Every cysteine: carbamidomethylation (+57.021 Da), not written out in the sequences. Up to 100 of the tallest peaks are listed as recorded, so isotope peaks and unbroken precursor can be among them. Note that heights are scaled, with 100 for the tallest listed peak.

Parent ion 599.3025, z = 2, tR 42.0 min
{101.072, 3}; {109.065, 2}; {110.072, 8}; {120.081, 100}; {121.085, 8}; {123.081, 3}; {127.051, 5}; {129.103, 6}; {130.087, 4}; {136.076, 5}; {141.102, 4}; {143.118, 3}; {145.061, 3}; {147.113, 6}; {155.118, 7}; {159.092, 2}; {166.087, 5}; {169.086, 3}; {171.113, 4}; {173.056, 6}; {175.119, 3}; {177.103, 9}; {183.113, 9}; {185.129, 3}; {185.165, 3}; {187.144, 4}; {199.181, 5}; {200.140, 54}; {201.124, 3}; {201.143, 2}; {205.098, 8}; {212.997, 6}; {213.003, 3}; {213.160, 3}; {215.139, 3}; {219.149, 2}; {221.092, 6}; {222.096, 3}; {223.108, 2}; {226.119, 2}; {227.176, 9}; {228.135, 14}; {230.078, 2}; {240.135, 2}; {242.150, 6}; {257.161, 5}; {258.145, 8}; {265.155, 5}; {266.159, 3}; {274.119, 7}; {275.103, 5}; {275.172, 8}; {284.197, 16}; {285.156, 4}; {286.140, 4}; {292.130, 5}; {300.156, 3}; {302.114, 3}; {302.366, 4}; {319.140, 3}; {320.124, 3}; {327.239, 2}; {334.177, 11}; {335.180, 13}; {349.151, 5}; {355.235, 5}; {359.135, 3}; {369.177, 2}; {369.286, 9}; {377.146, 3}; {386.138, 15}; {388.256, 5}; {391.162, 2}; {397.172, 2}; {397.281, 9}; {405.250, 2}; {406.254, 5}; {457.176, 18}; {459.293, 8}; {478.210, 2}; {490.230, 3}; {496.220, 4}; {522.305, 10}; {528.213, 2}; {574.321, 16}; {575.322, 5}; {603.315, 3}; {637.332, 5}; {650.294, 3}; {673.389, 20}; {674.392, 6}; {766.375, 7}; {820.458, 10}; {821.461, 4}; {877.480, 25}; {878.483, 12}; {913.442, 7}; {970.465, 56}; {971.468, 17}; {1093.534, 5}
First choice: NIGFEDFLSR (very high)
Mods: none | Monoisotopic mass: 1196.5826 Da | Precursor mass error: +6.6 ppm | Matched intensity: 37% | Backbone bonds with an ion: 6 of 9 | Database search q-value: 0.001 | Measured neutral mass: 1196.590 Da
Peak annotations: y1 = 175.119, y4 = 522.305, y5 = 637.332, y6 = 766.375, y7 = 913.442, y8 = 970.465, b2 = 228.135, b3 = 285.156, a2 = 200.140, a3 = 257.161, imm F = 120.081, imm F M+1 = 121.085, a2 M+1 = 201.143, y8 M+1 = 971.468

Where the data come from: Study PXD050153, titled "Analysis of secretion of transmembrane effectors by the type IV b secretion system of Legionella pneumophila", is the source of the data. The sample derives from Legionella pneumophila. The study asks how transmembrane-domain effectors of Legionella pneumophila are secreted by the type IVb (Dot/Icm) secretion system. Bacterial crude membranes were separated on a sucrose density gradient into 12 fractions, and fractions were analysed by in-gel digestion and LC-MS/MS to profile effector localisation. Some inner membrane samples were urea-extracted before analysis. Cleaved with trypsin. The instrument was Q Exactive, and the fragmentation method was HCD.